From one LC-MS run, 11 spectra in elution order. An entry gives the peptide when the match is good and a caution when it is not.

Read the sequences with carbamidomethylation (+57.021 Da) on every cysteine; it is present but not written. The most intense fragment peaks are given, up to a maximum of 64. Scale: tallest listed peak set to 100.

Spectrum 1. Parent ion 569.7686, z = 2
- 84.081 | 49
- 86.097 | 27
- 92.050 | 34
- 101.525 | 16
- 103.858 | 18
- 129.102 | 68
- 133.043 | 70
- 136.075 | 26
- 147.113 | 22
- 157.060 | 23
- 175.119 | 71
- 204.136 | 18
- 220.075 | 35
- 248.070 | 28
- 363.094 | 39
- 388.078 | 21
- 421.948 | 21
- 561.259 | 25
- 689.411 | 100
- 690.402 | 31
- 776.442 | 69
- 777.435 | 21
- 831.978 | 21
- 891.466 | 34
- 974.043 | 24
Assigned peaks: [(175.119, "y1"), (689.411, "y6"), (776.442, "y7"), (891.466, "y8"), (248.070, "b2"), (363.094, "b3"), (133.043, "a1"), (220.075, "a2"), (561.259, "precursor-NH3++"), (84.081, "imm(K-NH3)")]
Best hit: CSDSPAFAKR
Probability correct: 0.90
Order taken from the database: C1-S2, P5-K9

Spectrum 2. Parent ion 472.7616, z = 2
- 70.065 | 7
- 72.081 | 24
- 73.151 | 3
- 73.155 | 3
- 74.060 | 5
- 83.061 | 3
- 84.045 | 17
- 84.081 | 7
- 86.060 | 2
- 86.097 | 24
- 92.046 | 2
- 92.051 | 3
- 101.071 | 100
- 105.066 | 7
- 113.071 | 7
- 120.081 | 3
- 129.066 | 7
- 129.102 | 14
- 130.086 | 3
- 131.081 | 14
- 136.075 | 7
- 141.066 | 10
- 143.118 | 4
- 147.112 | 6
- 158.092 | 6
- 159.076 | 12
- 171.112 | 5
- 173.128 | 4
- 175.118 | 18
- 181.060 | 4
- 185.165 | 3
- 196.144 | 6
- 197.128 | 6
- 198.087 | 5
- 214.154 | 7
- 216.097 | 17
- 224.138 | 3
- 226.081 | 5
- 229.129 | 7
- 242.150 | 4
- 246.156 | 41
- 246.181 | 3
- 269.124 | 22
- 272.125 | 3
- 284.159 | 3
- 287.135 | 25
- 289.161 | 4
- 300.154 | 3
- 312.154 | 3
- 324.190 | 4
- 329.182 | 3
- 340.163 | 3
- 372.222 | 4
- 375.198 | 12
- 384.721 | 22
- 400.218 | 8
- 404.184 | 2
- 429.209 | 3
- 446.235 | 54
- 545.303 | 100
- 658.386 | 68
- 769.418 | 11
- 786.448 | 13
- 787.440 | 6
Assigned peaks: [(175.118, "y1"), (246.156, "y2"), (375.198, "y3"), (446.235, "y4"), (545.303, "y5"), (658.386, "y6"), (786.448, "y7"), (159.076, "b2"), (287.135, "b3"), (400.218, "b4"), (158.092, "y1-NH3"), (229.129, "y2-NH3"), (429.209, "y4-NH3"), (769.418, "y7-NH3"), (384.721, "y7-H2O++"), (141.066, "b2-H2O"), (269.124, "b3-H2O"), (131.081, "a2"), (372.222, "a4"), (143.118, "int. VA-CO"), (171.112, "int. VA"), (198.087, "int. SQ-H2O"), (214.154, "int. QI-CO"), (216.097, "int. SQ"), (242.150, "int. QI"), (272.125, "int. AEA"), (300.154, "int. VAE"), (329.182, "int. SQI"), (72.081, "imm(V)"), (84.045, "imm(E-H2O)"), (86.097, "imm(L/I)"), (101.071, "imm(Q)")]
Best hit: ASQIVAEAR
Probability correct: 0.99
Order taken from the database: A1-S2

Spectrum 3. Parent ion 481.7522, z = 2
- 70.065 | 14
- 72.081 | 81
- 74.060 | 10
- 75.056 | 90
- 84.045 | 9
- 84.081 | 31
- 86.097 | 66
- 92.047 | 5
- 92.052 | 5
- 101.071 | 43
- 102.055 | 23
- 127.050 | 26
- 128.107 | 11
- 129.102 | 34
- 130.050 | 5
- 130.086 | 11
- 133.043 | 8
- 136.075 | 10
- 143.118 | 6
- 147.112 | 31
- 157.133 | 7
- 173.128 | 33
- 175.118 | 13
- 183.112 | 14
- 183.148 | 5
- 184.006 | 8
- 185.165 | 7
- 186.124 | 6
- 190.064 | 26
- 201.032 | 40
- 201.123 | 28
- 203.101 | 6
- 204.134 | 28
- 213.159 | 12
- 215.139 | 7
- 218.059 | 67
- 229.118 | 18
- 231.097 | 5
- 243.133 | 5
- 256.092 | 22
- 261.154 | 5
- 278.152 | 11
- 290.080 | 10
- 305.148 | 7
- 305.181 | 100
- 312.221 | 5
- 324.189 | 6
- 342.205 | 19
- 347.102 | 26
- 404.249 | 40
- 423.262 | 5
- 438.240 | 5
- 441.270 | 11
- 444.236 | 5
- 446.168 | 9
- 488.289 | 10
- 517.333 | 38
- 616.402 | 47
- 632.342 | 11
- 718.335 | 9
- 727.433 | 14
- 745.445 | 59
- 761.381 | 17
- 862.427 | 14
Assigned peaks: [(147.112, "y1"), (204.134, "y2"), (305.181, "y3"), (404.249, "y4"), (517.333, "y5"), (616.402, "y6"), (745.445, "y7"), (218.059, "b2"), (347.102, "b3"), (446.168, "b4"), (129.102, "y1-H2O"), (130.086, "y1-NH3"), (186.124, "y2-H2O"), (727.433, "y7-H2O"), (444.236, "y8-H2O++"), (190.064, "a2"), (173.128, "int. VT-CO"), (183.112, "int. VT-H2O"), (185.165, "int. VI-CO"), (201.123, "int. VT"), (213.159, "int. VI"), (229.118, "int. EV"), (290.080, "int. CE"), (441.270, "int. EVIV"), (72.081, "imm(V)"), (74.060, "imm(T)"), (84.045, "imm(E-H2O)"), (84.081, "imm(K-NH3)"), (86.097, "imm(L/I)"), (102.055, "imm(E)"), (133.043, "imm(C(cam))")]
Best hit: GCEVIVTGK
Probability correct: 0.99
Order taken from the database: G1-C2

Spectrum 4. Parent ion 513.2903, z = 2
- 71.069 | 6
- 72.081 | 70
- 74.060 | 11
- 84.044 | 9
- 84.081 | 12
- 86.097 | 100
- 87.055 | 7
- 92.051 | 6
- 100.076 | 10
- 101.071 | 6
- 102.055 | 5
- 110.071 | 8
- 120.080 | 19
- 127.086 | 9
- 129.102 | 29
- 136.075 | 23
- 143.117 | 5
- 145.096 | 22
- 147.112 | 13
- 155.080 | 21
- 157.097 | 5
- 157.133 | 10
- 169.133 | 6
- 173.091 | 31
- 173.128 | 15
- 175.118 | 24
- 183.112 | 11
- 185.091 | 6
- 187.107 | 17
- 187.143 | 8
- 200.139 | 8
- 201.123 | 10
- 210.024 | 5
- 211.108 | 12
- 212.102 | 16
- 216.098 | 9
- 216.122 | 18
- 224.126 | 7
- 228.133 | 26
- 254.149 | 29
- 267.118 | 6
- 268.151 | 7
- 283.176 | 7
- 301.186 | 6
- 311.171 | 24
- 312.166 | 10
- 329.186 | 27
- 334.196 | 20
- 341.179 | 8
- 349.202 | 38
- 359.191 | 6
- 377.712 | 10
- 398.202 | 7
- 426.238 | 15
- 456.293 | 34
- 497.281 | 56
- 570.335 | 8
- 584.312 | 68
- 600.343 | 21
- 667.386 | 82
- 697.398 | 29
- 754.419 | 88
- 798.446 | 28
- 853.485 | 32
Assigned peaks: [(175.118, "y1"), (497.281, "y5"), (584.312, "y6"), (349.202, "y7++"), (798.446, "y8"), (228.133, "b2"), (329.186, "b3"), (312.166, "y3-NH3"), (211.108, "b2-NH3"), (311.171, "b3-H2O"), (200.139, "a2"), (301.186, "a3"), (74.060, "imm(T)"), (86.097, "imm(L/I)"), (87.055, "imm(N)")]
Best hit: LNTLSPAPGR
Probability correct: 0.99
Order taken from the database: L1-N2, P6-G9

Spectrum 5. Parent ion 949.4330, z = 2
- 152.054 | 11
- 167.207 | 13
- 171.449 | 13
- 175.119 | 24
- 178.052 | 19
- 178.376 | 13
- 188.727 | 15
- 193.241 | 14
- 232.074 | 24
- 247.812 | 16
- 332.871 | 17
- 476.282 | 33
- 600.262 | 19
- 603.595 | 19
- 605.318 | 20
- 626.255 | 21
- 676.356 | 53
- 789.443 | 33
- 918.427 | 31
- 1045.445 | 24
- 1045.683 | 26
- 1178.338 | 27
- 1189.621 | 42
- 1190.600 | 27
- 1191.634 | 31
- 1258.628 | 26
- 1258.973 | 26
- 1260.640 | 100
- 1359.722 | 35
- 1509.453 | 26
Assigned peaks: [(175.119, "y1"), (476.282, "y4"), (605.318, "y5"), (676.356, "y6"), (789.443, "y7"), (1189.621, "y11"), (1260.640, "y12"), (1359.722, "y13"), (232.074, "b2")]
Best hit: ACCM[+15.9949]VANNTAIAETLSR
Probability correct: 0.99
Order taken from the database: A1-C2, C3-M4, N7-A10, T14-S16

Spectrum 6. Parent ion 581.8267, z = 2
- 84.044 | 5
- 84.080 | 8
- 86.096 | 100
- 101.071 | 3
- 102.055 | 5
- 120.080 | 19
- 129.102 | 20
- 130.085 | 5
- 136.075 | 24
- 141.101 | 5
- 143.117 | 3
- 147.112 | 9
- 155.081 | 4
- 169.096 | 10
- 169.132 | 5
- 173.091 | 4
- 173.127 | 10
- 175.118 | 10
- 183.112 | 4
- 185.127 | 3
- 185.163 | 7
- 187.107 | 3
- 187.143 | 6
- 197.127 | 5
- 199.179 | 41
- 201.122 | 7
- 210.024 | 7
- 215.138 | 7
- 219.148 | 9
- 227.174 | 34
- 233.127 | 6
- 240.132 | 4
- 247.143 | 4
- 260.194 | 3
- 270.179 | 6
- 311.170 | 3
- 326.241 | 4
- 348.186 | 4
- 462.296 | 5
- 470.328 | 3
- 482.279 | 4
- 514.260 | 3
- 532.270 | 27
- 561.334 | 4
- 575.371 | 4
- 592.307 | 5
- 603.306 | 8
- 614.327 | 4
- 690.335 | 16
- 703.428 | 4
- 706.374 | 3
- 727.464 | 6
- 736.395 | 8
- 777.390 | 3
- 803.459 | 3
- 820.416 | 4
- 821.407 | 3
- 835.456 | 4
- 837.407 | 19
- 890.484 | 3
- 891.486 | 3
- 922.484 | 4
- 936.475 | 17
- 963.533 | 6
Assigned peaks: [(147.112, "y1"), (348.186, "y4"), (532.270, "y6"), (603.306, "y7"), (690.335, "y8"), (837.407, "y9"), (936.475, "y10"), (227.174, "b2"), (326.241, "b3"), (129.102, "y1-H2O"), (130.085, "y1-NH3"), (187.107, "y2-NH3"), (514.260, "y6-H2O"), (199.179, "a2"), (141.101, "int. AP-CO"), (169.096, "int. AP"), (219.148, "int. VF-CO"), (247.143, "int. VF"), (84.080, "imm(K-NH3)"), (86.096, "imm(L/I)"), (120.080, "imm(F)")]
Best hit: LLVFSAPSGSGK
Probability correct: 0.50
Next best: LIVFSAPSGSGK, 0.50
These differ only by I and L, which have the same mass.

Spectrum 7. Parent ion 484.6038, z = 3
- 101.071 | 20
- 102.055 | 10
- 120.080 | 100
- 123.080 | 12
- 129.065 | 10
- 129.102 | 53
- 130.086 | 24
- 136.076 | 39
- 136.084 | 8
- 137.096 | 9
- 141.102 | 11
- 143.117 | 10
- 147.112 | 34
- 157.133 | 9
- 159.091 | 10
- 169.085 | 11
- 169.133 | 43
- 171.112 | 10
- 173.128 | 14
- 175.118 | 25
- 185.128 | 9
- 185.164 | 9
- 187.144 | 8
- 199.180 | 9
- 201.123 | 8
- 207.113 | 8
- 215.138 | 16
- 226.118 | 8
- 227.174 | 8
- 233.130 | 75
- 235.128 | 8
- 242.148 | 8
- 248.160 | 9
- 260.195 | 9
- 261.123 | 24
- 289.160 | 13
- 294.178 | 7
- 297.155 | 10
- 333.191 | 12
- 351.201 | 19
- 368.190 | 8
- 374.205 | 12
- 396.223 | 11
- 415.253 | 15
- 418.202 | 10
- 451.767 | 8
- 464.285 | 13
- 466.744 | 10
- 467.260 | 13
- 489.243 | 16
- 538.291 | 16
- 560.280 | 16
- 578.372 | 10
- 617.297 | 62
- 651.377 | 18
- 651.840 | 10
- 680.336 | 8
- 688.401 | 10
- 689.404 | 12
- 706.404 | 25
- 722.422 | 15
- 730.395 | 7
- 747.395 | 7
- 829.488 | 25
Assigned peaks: [(175.118, "y1"), (289.160, "y2"), (418.202, "y3"), (489.243, "y4"), (560.280, "y5"), (617.297, "y6"), (730.395, "y7"), (297.155, "b3"), (368.190, "b4"), (467.260, "b5"), (538.291, "b6"), (651.377, "b7"), (722.422, "b8"), (141.102, "a2"), (242.148, "int. AVA"), (396.223, "int. PQAV"), (101.071, "imm(Q)"), (102.055, "imm(E)")]
Best hit: APQAVALALGAAENR
Probability correct: 0.99
Order taken from the database: A1-Q3

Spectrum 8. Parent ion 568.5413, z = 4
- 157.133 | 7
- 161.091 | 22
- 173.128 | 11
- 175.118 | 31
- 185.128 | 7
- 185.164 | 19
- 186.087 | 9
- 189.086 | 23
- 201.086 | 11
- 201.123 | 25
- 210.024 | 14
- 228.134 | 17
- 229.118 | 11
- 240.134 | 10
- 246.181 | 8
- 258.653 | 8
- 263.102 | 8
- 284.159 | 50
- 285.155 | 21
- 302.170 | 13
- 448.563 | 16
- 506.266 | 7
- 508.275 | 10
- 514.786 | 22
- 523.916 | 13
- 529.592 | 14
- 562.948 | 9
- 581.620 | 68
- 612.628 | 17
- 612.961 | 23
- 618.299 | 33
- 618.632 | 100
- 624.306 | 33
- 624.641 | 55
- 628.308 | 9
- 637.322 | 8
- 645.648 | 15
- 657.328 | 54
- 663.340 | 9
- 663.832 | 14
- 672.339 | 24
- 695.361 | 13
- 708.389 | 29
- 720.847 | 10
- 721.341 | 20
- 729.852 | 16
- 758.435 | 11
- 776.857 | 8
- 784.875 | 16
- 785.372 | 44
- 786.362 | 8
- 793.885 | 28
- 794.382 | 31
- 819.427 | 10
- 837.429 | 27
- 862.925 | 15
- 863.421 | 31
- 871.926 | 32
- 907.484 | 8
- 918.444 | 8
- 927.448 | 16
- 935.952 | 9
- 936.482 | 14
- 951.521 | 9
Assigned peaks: [(175.118, "y1"), (258.653, "y4++"), (514.786, "y8++"), (672.339, "y11++"), (448.563, "y11+++"), (729.852, "y12++"), (793.885, "y13++"), (529.592, "y13+++"), (871.926, "y15++"), (581.620, "y15+++"), (935.952, "y16++"), (624.306, "y16+++"), (657.328, "y17+++"), (189.086, "b2"), (302.170, "b3"), (628.308, "y5-NH3"), (663.340, "y11-H2O++"), (663.832, "y11-NH3++"), (720.847, "y12-H2O++"), (721.341, "y12-NH3++"), (784.875, "y13-H2O++"), (785.372, "y13-NH3++"), (862.925, "y15-H2O++"), (863.421, "y15-NH3++"), (927.448, "y16-NH3++"), (284.159, "b3-H2O"), (161.091, "a2"), (173.128, "int. SI-CO"), (186.087, "int. QG"), (201.086, "int. AE"), (201.123, "int. SI"), (228.134, "int. VQ"), (285.155, "int. VQG"), (624.641, "y16+++ 13C"), (794.382, "y13++ 13C")]
Best hit: TSIVQGVQDAEDRLNEANRR
Probability correct: 0.99
Order taken from the database: T1-S2, G6-V7, A10-D12, R13-E16, A17-R19

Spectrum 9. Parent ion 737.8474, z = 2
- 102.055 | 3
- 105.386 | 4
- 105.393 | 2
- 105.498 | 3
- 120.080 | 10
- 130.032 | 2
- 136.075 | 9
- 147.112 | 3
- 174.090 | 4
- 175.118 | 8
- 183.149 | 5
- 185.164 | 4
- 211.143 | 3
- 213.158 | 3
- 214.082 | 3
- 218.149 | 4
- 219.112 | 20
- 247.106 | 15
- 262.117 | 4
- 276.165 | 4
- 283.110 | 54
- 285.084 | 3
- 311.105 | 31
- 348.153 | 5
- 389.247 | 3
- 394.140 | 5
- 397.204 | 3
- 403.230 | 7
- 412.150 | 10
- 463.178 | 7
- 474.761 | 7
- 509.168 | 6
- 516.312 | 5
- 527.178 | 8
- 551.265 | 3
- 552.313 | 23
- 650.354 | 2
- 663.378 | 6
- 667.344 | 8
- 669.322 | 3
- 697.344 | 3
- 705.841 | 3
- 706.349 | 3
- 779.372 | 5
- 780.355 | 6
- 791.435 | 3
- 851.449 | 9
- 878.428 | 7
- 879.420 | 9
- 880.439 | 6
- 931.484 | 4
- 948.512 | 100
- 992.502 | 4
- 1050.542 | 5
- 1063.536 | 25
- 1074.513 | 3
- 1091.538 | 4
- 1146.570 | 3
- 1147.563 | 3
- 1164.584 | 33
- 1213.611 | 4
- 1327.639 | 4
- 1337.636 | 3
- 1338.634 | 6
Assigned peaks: [(175.118, "y1"), (276.165, "y2"), (389.247, "y3"), (552.313, "y4"), (667.344, "y5"), (851.449, "y7"), (948.512, "y8"), (474.761, "y8++"), (1063.536, "y9"), (1164.584, "y10"), (1327.639, "y11"), (311.105, "b2"), (412.150, "b3"), (527.178, "b4"), (931.484, "y8-NH3"), (1146.570, "y10-H2O"), (1147.563, "y10-NH3"), (247.106, "b2-CH4SO"), (348.153, "b3-CH4SO"), (394.140, "b3-H2O"), (463.178, "b4-CH4SO"), (509.168, "b4-H2O"), (283.110, "a2"), (705.841, "precursor-CH4SO++"), (183.149, "int. PI-CO"), (211.143, "int. PI"), (397.204, "int. DPIA"), (136.075, "imm(Y)")]
Best hit: M[+15.9949]YTDPIADYLTR
Probability correct: 0.99
Order taken from the database: I6-A7

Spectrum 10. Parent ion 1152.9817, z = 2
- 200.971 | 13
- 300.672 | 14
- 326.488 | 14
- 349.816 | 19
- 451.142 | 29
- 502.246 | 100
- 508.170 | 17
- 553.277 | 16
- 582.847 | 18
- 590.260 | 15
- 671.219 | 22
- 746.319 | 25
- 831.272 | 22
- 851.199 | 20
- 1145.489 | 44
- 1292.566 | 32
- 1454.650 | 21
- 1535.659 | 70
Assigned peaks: [(502.246, "y4"), (746.319, "y6"), (1145.489, "y10"), (1292.566, "y11"), (1535.659, "y13"), (451.142, "b4"), (671.219, "b6")]
Best hit: YDGDYGVGWFGDNIEDPEEK
Probability correct: 0.90
Order taken from the database: Y1-D4, Y5-G6, G8-W9, G11-I14, E15-D16, P17-K20

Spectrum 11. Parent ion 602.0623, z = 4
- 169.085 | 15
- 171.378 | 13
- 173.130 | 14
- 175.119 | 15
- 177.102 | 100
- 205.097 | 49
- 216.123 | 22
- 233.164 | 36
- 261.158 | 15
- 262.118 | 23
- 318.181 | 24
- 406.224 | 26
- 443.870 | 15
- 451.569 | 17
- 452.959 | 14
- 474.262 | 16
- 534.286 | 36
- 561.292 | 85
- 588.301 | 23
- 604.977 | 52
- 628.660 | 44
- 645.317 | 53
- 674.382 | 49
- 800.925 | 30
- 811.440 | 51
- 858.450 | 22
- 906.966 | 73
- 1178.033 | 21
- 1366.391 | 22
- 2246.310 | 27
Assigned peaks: [(175.119, "y1"), (474.262, "y4"), (561.292, "y5"), (674.382, "y6"), (811.440, "y7"), (406.224, "y7++"), (800.925, "y15++"), (534.286, "y15+++"), (906.966, "y17++"), (604.977, "y17+++"), (628.660, "y18+++"), (205.097, "b2"), (262.118, "b3"), (177.102, "a2"), (233.164, "int. FI-CO"), (261.158, "int. FI"), (318.181, "int. GFI")]
Best hit: GFGFIAPDGGSKDVFVHISAVER
Probability correct: 0.99
Order taken from the database: G1-F2, F4-I5, P7-D8, G9-V16, A20-E22

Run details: Recorded for this sample: organism: bacterioplankton community (unclassified bacteria); material: seawater, 0.2-3 µm filter fraction (free-living bacteria); setting: coastal North Sea, 1 m depth, spring phytoplankton bloom; time: sampling day 7; time of day: 9 pm (late); fraction: gel slice 19. Digestion protease: trypsin. The mass spectrometer used was Q Exactive, with HCD as the fragmentation method.